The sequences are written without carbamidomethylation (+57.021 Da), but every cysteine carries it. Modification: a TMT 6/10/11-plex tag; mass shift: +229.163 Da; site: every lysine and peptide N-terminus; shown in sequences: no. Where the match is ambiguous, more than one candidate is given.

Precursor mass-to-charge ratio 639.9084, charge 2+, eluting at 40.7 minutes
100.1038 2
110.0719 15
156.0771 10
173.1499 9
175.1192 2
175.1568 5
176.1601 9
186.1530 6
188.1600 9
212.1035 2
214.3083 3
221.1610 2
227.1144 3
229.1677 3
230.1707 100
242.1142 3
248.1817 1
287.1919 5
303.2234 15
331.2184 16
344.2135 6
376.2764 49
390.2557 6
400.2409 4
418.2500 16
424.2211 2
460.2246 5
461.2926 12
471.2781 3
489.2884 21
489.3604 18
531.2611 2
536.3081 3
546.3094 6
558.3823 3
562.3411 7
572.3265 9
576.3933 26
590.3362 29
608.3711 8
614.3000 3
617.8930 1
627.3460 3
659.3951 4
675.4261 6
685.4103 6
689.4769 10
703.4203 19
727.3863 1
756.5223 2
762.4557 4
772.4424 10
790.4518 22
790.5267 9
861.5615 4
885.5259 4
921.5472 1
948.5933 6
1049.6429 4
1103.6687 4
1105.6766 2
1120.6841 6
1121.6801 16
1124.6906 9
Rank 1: TSATLSIK
Match confidence: 50%
Alternative assignments: TSATLSLK (confidence 50%)
Fragment annotation, taking the likeliest candidate:
230.17 → whole tag
376.28 → y1
590.34 → b4
576.39 → y3
790.45 → b6
489.29 → b3
703.42 → b5
489.36 → y2
331.22 → b1
418.25 → b2
303.22 → a1
461.29 → a3
772.44 → b6-H2O
689.48 → y4
790.53 → y5
572.33 → b4-H2O
562.34 → a4
948.59 → y7
390.26 → a2
675.43 → a5
685.41 → b5-H2O
861.56 → y6
885.53 → b7-H2O
762.46 → a6
400.24 → b2-H2O
471.28 → b3-H2O
558.38 → y3-H2O

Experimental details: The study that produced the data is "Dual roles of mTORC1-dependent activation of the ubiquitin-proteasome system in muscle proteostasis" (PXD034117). Origin (species): Mus musculus. The peptides result from digestion with trypsin. Mass spectrometer: Q Exactive HF.